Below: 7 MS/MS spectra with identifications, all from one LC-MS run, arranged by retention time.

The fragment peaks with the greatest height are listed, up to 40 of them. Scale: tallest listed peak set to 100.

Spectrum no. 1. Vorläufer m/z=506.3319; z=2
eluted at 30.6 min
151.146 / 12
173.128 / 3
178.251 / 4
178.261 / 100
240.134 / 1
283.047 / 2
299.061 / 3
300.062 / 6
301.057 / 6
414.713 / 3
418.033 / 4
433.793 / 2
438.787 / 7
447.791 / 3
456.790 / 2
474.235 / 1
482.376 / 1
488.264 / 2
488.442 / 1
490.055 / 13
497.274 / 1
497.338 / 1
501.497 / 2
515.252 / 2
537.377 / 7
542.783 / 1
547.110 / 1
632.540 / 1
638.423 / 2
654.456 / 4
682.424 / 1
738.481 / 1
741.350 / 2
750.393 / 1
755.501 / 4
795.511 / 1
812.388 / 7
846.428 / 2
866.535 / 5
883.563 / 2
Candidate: KQTPKVLVV [probable, 90%]
Explained intensity: 13%; Protein: AT-rich interactive domain-containing protein 5B (ARID5B, Q14865); Protein positions: 643-651
Labelled peaks: 438.787 -> b8-18^2; 866.535 -> y8-17; 755.501 -> y7; 654.456 -> y6; 447.791 -> b8^2; 883.563 -> y8; 795.511 -> b7; 240.134 -> b2-17; 682.424 -> b6; 738.481 -> y7-17

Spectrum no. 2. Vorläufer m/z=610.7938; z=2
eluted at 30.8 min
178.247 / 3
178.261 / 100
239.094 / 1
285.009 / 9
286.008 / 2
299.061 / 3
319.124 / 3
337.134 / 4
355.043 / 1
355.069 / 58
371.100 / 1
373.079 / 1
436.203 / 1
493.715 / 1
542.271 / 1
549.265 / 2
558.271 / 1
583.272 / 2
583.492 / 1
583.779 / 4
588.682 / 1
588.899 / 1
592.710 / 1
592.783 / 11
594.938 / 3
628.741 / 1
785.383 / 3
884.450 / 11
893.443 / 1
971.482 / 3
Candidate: GTTSKYFVSSGS [probable, 90%]
Explained intensity: 13%; Protein: ATP synthase F(1) complex subunit delta, mitochondrial (ATP5F1D, P30049); Protein positions: 92-103
Labelled peaks: 884.450 -> b8; 337.134 -> y4; 319.124 -> y4-18; 785.383 -> b7; 971.482 -> b9; 549.265 -> b11-18^2; 583.272 -> y6; 436.203 -> y5; 558.271 -> b11^2

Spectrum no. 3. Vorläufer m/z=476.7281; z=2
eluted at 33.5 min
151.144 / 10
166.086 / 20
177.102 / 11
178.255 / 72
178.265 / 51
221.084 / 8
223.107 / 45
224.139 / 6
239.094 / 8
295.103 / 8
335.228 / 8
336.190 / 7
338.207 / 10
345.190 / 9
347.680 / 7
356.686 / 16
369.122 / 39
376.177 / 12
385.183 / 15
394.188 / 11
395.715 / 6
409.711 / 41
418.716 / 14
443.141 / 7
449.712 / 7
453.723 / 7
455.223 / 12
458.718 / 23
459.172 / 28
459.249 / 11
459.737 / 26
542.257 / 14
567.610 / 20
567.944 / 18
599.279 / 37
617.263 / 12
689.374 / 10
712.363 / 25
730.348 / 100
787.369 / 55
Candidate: GRDGGSSLGF [probable, 90%]
Explained intensity: 31%; Protein: Insulin receptor (INSR, P06213); Protein positions: 1342-1351
Labelled peaks: 730.348 -> b8; 787.369 -> b9; 223.107 -> y2; 166.086 -> y1; 385.183 -> b9-18^2; 617.263 -> b7; 394.188 -> b9^2; 336.190 -> y3

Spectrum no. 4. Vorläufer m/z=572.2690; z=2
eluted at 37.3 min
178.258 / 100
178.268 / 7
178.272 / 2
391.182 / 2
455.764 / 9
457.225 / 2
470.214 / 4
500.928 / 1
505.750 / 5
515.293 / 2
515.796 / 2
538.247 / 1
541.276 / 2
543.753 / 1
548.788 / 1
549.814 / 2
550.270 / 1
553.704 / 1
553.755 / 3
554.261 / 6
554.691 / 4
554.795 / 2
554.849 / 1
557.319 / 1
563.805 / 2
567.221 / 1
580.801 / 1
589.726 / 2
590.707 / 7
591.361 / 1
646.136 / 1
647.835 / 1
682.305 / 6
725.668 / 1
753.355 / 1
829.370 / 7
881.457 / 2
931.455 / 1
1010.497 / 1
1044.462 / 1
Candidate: VSQFGSFKED [secure, 99%]
Explained intensity: 16%; Protein: Microtubule-associated protein 1B (MAP1B, P46821); Protein positions: 1507-1516
Labelled peaks: 829.370 -> y7; 682.305 -> y6; 505.750 -> b9^2; 470.214 -> y8-18^2; 391.182 -> y3; 881.457 -> b8; 1010.497 -> b9; 538.247 -> y4; 753.355 -> b7; 1044.462 -> y9

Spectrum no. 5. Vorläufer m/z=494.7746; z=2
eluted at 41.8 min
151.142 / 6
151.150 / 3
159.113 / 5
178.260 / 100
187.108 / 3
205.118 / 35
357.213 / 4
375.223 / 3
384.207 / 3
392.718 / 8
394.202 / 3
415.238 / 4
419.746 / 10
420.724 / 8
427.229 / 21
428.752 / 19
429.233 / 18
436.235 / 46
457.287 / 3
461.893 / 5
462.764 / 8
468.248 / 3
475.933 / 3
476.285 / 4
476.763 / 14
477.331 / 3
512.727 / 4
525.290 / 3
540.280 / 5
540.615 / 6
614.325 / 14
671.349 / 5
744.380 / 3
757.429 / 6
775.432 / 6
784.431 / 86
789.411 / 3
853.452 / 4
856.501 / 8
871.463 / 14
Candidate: RQSLEGLSV [secure, 99%]
Explained intensity: 48%; Protein: Putative lipid scramblase CLPTM1 (CLPTM1, O96005); Protein positions: 385-393
Labelled peaks: 784.431 -> b7; 436.235 -> b8^2; 205.118 -> y2; 427.229 -> b8-18^2; 614.325 -> b5; 871.463 -> b8; 392.718 -> b7^2; 671.349 -> b6; 357.213 -> y4-18; 853.452 -> b8-18; 384.207 -> b7-17^2; 375.223 -> y4; 187.108 -> y2-18

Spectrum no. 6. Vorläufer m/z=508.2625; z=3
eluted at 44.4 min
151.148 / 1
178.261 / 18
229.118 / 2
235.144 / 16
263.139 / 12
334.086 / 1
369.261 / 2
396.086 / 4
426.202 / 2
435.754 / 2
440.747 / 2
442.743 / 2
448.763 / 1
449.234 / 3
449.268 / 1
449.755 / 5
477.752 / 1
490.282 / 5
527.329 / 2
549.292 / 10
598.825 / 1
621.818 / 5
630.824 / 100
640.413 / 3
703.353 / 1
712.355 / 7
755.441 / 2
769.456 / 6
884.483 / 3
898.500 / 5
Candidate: VYYTVPLVRHM(ox)E [probable, 90%]
Explained intensity: 71%; Protein: Protein NipSnap homolog 1 (NIPSNAP1, Q9BPW8); Protein positions: 260-271
Labelled peaks: 630.824 -> y10^2; 235.144 -> a2; 263.139 -> b2; 549.292 -> y9^2; 712.355 -> y11^2; 621.818 -> y10-18^2; 449.234 -> y7^2; 426.202 -> b3; 369.261 -> LVR internal; 703.353 -> y11-18^2; 598.825 -> y10-64^2

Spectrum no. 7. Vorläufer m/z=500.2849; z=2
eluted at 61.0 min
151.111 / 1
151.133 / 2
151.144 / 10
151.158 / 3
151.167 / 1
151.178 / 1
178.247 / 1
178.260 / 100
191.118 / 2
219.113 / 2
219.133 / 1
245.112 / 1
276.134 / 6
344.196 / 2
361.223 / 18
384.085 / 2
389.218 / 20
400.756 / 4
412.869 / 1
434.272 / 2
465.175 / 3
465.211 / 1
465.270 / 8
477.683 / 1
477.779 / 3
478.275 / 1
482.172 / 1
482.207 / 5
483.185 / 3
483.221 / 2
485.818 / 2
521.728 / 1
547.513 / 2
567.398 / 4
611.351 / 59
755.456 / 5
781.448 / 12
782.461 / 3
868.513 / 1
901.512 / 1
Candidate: AFGLPRLPE [probable, 90%]
Explained intensity: 38%; Protein: Heat shock protein beta-1 (HSPB1, P04792); Protein positions: 32-40
Labelled peaks: 611.351 -> y5; 389.218 -> b4; 361.223 -> a4; 276.134 -> b3; 755.456 -> b7; 191.118 -> a2; 219.113 -> b2; 245.112 -> y2

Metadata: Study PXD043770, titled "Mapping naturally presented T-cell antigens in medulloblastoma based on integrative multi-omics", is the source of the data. Sampled organism(s): Homo sapiens. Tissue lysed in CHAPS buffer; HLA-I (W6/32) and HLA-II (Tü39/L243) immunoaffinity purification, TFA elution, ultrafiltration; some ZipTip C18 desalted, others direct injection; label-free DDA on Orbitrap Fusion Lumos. The sample: material: brain tumor tissue; clinical group: medulloblastoma; extract: HLA class I immunoprecipitation (W6/32). No digest: the peptides were measured without adding a protease. Fragment spectra were generated by CID and measured on Orbitrap Fusion Lumos.